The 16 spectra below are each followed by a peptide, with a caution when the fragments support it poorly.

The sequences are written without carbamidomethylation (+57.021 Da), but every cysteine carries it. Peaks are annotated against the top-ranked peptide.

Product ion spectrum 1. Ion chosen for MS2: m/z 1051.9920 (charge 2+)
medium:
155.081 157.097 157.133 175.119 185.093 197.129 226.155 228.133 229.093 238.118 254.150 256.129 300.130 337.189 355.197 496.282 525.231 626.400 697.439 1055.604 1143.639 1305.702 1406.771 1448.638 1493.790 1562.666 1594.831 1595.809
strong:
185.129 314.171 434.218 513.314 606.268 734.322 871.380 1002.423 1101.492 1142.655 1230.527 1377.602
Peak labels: [(175.119, "y1 +R"), (434.218, "y3 +CV"), (606.268, "y5 +GD"), (734.322, "y6 +Q"), (871.380, "y7 +H"), (1002.423, "y8 +M"), (1101.492, "y9 +V"), (1230.527, "y10 +E"), (1377.602, "y11 +F"), (1448.638, "y12 +A"), (1562.666, "y13 +N"), (185.129, "b2 +LA"), (314.171, "b3 +E"), (157.133, "a2"), (228.133, "int IN"), (229.093, "int NN"), (300.130, "int NNA")]
Possible peptides: {"LAEINNAFEVMHQGDCVR": "secure"}

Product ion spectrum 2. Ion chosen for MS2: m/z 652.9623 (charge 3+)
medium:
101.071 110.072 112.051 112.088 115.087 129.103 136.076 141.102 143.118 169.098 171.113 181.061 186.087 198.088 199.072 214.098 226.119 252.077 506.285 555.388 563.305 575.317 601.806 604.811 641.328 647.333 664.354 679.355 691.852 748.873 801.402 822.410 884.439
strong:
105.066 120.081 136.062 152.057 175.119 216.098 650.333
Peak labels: [(175.119, "y1 +R"), (801.402, "y8"), (601.806, "y12^2"), (650.333, "y13^2 +P"), (216.098, "b2 +SQ"), (641.328, "y13-18^2"), (691.852, "y14-98^2"), (748.873, "y15-98^2"), (822.410, "y16-98^2"), (198.088, "b2-18"), (199.072, "b2-17"), (101.071, "imm(Q)"), (112.088, "imm(R-17)"), (120.081, "imm(F)")]
Possible peptides: {"SQFNT[+79.9663]PSSARPPNGGFGR": "probable"}

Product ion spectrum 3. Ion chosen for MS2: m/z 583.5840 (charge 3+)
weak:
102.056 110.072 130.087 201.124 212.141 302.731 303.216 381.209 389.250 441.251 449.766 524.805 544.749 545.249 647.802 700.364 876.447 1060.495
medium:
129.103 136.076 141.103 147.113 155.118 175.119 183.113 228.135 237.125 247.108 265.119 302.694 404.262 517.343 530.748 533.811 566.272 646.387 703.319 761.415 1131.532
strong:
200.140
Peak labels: [(147.113, "y1 +K"), (303.216, "y2 +R"), (404.262, "y3 +T"), (517.343, "y4 +L"), (646.387, "y5 +E"), (761.415, "y6 +D"), (381.209, "y6^2"), (876.447, "y7 +D"), (228.135, "b2 +NI"), (129.103, "y1-18"), (130.087, "y1-17"), (1060.495, "y9-98"), (530.748, "y9-98^2"), (1131.532, "y10-98"), (566.272, "y10-98^2"), (647.802, "y11-98^2"), (200.140, "a2"), (102.056, "imm(E)"), (136.076, "imm(Y)")]
Possible peptides: {"NIEYAS[+79.9663]DDDELTRK": "secure"}

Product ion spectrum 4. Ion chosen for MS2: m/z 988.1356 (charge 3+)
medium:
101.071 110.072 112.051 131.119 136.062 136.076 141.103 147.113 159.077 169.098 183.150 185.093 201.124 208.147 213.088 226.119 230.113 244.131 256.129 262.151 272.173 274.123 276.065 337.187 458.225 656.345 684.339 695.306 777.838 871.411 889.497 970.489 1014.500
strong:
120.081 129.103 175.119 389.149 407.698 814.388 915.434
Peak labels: [(175.119, "y1 +R"), (262.151, "y2 +S"), (814.388, "y6"), (407.698, "y6^2"), (915.434, "y7 +T"), (458.225, "y7^2"), (1014.500, "y8 +V"), (274.123, "b2 +IC"), (389.149, "b3 +D"), (159.077, "int GT"), (201.124, "int VT"), (226.119, "int AAT-18"), (230.113, "int GTA"), (244.131, "int AAT"), (276.065, "int CD"), (136.076, "imm(Y)")]
Possible peptides: {"ICDLGTAIDRSDAATASTEVTPY[+79.9663]LVSR": "probable"}

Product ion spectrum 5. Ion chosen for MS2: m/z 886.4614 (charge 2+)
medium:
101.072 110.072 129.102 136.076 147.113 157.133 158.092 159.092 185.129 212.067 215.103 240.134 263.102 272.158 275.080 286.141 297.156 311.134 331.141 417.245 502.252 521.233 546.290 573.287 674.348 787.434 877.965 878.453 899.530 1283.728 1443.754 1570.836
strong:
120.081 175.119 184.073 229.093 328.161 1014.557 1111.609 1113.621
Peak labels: [(175.119, "y1 +R"), (417.245, "y3 +LE"), (546.290, "y4 +E"), (674.348, "y5 +Q"), (787.434, "y6 +L"), (1014.557, "y8 +NL"), (1113.621, "y9 +V"), (1283.728, "y11 +GL"), (1443.754, "y12 +C"), (229.093, "b2 +NN"), (328.161, "b3 +V"), (158.092, "y1-17"), (212.067, "b2-17"), (311.134, "b3-17"), (331.141, "int CGL"), (101.072, "imm(Q)")]
Possible peptides: {"NNVCGLVNLLQELER as its M+1 isotope": "probable"}

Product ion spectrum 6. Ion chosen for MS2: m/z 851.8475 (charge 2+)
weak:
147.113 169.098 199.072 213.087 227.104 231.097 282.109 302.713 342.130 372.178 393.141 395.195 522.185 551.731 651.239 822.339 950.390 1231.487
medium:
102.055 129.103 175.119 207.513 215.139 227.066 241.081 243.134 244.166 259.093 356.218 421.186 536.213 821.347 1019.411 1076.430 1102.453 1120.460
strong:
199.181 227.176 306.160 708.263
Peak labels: [(175.119, "y1 +R"), (306.160, "y2 +M"), (421.186, "y3 +D"), (536.213, "y4 +D"), (651.239, "y5 +D"), (708.263, "y6 +G"), (821.347, "y7 +L"), (950.390, "y8 +E"), (227.176, "b2 +LL"), (356.218, "b3 +E"), (1019.411, "y9-98"), (1120.460, "y10-98"), (199.181, "a2"), (213.087, "int ET-18"), (215.139, "int LE-28"), (231.097, "int ET"), (241.081, "int EE-18"), (243.134, "int LE"), (259.093, "int EE"), (372.178, "int LEE"), (102.055, "imm(E)")]
Possible peptides: {"LLEETS[+79.9663]ELGDDDMR": "probable", "LLEET[+79.9663]SELGDDDMR": "outside chance"}
Positional isomers that this scan does not fully resolve.

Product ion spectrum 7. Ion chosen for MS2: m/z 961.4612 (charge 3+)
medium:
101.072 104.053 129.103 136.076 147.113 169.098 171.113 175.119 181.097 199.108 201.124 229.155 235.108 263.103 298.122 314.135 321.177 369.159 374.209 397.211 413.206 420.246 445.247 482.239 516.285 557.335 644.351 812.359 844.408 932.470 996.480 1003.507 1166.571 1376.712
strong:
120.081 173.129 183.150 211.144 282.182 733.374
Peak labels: [(147.113, "y1 +K"), (321.177, "y3 +SS"), (420.246, "y4 +V"), (733.374, "y7 +PTD"), (932.470, "y9 +AQ"), (1003.507, "y10 +A"), (1166.571, "y11 +Y"), (1376.712, "y13 +PL"), (129.103, "y1-18"), (844.408, "y8-17"), (298.122, "b3-98"), (369.159, "b4-98"), (482.239, "b5-98"), (812.359, "b9-98"), (996.480, "b11-98"), (282.182, "int PAL"), (314.135, "int PTD"), (374.209, "int PLY"), (397.211, "int PALD"), (413.206, "int PTDV"), (445.247, "int APLY"), (516.285, "int PLYAA"), (101.072, "imm(Q)"), (104.053, "imm(M)"), (136.076, "imm(Y)")]
Possible peptides: {"S[+79.9663]MPALDSAGLAMPLAPLYAAQPTDVSSK": "favoured", "SMPALDS[+79.9663]AGLAMPLAPLYAAQPTDVSSK": "outside chance"}
Positional isomers that this scan does not fully resolve.

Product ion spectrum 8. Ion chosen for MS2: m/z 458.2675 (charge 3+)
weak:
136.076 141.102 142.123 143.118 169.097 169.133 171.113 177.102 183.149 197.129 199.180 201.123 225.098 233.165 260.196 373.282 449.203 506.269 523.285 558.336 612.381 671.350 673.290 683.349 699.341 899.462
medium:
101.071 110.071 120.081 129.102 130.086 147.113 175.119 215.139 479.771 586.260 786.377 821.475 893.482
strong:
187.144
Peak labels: [(147.113, "y1 +K"), (260.196, "y2 +I"), (373.282, "y3 +I"), (187.144, "y3^2"), (821.475, "y7"), (479.771, "y8^2 +H"), (523.285, "y9^2 +S"), (215.139, "b2 +TI"), (129.102, "y1-18"), (130.086, "y1-17"), (197.129, "b2-18"), (201.123, "int LS"), (225.098, "int SH"), (449.203, "int GYLD"), (110.071, "imm(H)"), (136.076, "imm(Y)")]
Possible peptides: {"TILSHGYLDIIK": "secure"}

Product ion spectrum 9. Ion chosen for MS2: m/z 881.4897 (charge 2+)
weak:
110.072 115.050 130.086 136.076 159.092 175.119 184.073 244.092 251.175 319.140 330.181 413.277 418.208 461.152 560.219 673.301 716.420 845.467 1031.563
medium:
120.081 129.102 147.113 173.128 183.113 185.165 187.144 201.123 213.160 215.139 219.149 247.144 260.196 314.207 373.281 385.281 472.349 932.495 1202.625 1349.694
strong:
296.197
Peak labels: [(147.113, "y1 +K"), (260.196, "y2 +L"), (373.281, "y3 +L"), (472.349, "y4 +V"), (716.420, "y6 +ED"), (845.467, "y7 +E"), (932.495, "y8 +S"), (1031.563, "y9 +V"), (1202.625, "y11 +GN"), (1349.694, "y12 +F"), (201.123, "b2 +VT"), (314.207, "b3 +L"), (413.277, "b4 +V"), (129.102, "y1-18"), (130.086, "y1-17"), (183.113, "b2-18"), (296.197, "b3-18"), (173.128, "a2"), (385.281, "a4"), (185.165, "int LV-28"), (187.144, "int TL-28"), (213.160, "int LV"), (215.139, "int TL"), (219.149, "int VF-28"), (247.144, "int VF"), (319.140, "int FGN"), (418.208, "int VFGN"), (461.152, "int SEED"), (120.081, "imm(F)")]
Possible peptides: {"VTLVFGNVSEEDVLLK": "secure"}

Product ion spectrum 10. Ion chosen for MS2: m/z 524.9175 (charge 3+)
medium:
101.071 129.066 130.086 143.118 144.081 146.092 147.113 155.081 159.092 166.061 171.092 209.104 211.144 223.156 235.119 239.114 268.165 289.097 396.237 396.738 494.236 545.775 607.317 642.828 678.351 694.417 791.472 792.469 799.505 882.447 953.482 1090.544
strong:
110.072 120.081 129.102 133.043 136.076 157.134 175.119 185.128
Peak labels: [(175.119, "y1 +R"), (494.236, "y4 +GFD"), (607.317, "y5 +L"), (678.351, "y6 +A"), (882.447, "y8 +GF"), (953.482, "y9 +A"), (1090.544, "y10 +H"), (545.775, "y10^2"), (642.828, "y12^2 +PP"), (129.066, "b2 +AG"), (289.097, "b3 +C"), (101.071, "a2"), (110.072, "imm(H)"), (120.081, "imm(F)"), (133.043, "imm(C(cam))")]
Possible peptides: {"AGCPPHAGFALGFDR": "secure"}

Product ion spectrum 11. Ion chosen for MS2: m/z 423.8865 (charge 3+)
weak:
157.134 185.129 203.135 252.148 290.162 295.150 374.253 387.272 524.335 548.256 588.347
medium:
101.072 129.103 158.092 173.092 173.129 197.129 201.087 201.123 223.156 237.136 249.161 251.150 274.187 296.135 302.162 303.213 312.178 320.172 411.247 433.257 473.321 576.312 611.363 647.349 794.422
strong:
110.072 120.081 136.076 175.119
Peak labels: [(175.119, "y1 +R"), (312.178, "y2 +H"), (411.247, "y3 +V"), (524.335, "y4 +I"), (611.363, "y5 +S"), (251.150, "b2 +HL"), (158.092, "y1-17"), (295.150, "y2-17"), (320.172, "b3-98"), (433.257, "b4-98"), (223.156, "a2"), (173.129, "int SI-28"), (201.123, "int SI"), (237.136, "int VH"), (101.072, "imm(Q)"), (110.072, "imm(H)")]
Possible peptides: {"HLS[+79.9663]LQSIVHR": "secure"}

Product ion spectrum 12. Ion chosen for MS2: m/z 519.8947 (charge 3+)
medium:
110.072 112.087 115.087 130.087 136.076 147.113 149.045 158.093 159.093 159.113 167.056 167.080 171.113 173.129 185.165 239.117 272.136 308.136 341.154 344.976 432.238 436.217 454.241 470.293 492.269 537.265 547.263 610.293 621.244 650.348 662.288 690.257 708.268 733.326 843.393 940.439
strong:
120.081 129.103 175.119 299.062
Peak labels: [(175.119, "y1 +R"), (432.238, "y3 +AW"), (547.263, "y4 +D"), (662.288, "y5 +D"), (733.326, "y6 +A"), (272.136, "b2 +RD"), (158.093, "y1-17"), (341.154, "b3-98"), (454.241, "b4-98"), (621.244, "b5-18"), (708.268, "b6-18"), (112.087, "imm(R-17)"), (159.093, "imm(W)")]
Possible peptides: {"RDS[+79.9663]LSSVADDAWR": "probable"}

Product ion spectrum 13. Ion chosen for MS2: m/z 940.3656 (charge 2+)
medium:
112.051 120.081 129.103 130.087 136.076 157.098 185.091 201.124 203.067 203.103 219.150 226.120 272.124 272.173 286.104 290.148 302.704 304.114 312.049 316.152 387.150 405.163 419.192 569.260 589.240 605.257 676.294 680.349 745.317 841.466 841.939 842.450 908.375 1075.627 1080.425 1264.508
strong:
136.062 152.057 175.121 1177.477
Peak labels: [(175.121, "y1 +R"), (290.148, "y2 +D"), (419.192, "y3 +E"), (605.257, "y5 +GE"), (676.294, "y6 +A"), (203.103, "b2 +TT"), (405.163, "b4 +SD"), (745.317, "y7-98"), (908.375, "y8-98"), (1080.425, "y10-98"), (1177.477, "y11-98"), (589.240, "y11-98^2"), (1264.508, "y12-98"), (185.091, "b2-18"), (272.124, "b3-18"), (387.150, "b4-18"), (201.124, "int LS"), (203.067, "int SD"), (286.104, "int TSD-18"), (304.114, "int TSD"), (316.152, "int SDL"), (136.076, "imm(Y)")]
Possible peptides: {"TTSDLSPGDYS[+79.9663]AGEEDR": "secure"}

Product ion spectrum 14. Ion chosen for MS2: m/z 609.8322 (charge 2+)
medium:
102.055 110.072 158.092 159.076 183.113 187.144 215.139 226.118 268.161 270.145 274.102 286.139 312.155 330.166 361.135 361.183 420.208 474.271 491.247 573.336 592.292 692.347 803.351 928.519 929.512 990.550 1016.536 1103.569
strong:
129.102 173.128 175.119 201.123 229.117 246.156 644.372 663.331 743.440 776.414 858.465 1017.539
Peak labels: [(420.208, "y4"), (491.247, "y5 +A"), (592.292, "y6 +T"), (663.331, "y7 +A"), (776.414, "y8 +I"), (990.550, "y10 +TI"), (229.117, "b2 +VE"), (330.166, "b3 +T"), (129.102, "y1-18"), (312.155, "b3-18"), (201.123, "a2"), (274.102, "int SAD"), (102.055, "imm(E)")]
Possible peptides: {"VETIIATASADK": "secure"}

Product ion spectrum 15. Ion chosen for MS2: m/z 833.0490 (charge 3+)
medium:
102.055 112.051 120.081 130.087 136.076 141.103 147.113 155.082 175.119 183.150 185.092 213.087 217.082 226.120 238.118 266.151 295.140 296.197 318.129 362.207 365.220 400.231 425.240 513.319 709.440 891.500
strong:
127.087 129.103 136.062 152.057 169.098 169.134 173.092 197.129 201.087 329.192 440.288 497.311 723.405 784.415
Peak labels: [(147.113, "y1 +K"), (440.288, "y4 +PPV"), (497.311, "y5 +G"), (723.405, "y7 +PE"), (362.207, "y7^2"), (891.500, "y9 +PA"), (201.087, "b2 +AE"), (129.103, "y1-18"), (130.087, "y1-17"), (173.092, "a2"), (266.151, "int PAP"), (296.197, "int PVV"), (318.129, "int SET"), (365.220, "int PAPV"), (425.240, "int PVVE"), (102.055, "imm(E)")]
Possible peptides: {"AESETPAPVVEAEES[+79.9663]PAPEGPPVK": "favoured", "AESET[+79.9663]PAPVVEAEESPAPEGPPVK": "outside chance"}
Positional isomers that this scan does not fully resolve.

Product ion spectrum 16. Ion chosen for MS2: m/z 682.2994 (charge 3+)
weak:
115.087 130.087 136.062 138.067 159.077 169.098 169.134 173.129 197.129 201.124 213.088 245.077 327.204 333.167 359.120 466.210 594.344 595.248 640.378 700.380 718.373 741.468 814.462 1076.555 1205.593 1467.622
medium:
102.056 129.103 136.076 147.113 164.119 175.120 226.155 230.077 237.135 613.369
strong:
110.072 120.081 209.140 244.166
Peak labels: [(147.113, "y1 +K"), (244.166, "y2 +P"), (237.135, "b2 +HV"), (466.210, "b4 +ND"), (595.248, "b5 +E"), (129.103, "y1-18"), (130.087, "y1-17"), (226.155, "y2-18"), (327.204, "y3-98"), (814.462, "y7-98"), (1076.555, "y9-98"), (1205.593, "y10-98"), (333.167, "b3-18"), (209.140, "a2"), (169.098, "int PA"), (230.077, "int ND"), (245.077, "int DE"), (359.120, "int NDE"), (102.056, "imm(E)"), (110.072, "imm(H)"), (120.081, "imm(F)"), (136.076, "imm(Y)")]
Possible peptides: {"HVNDEFEDFYRPAT[+79.9663]PK": "secure"}

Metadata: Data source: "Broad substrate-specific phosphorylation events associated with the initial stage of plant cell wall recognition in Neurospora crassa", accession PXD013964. Source organism: Neurospora crassa. Mycelia lysed, reduced, alkylated, trypsin digested, C18 desalted; 200 µg peptides enriched for phosphopeptides by Fe3+-NTA IMAC; label-free LC-MS/MS on Q Exactive (HF) for global and phospho-proteome. Peptides were produced with trypsin as the protease.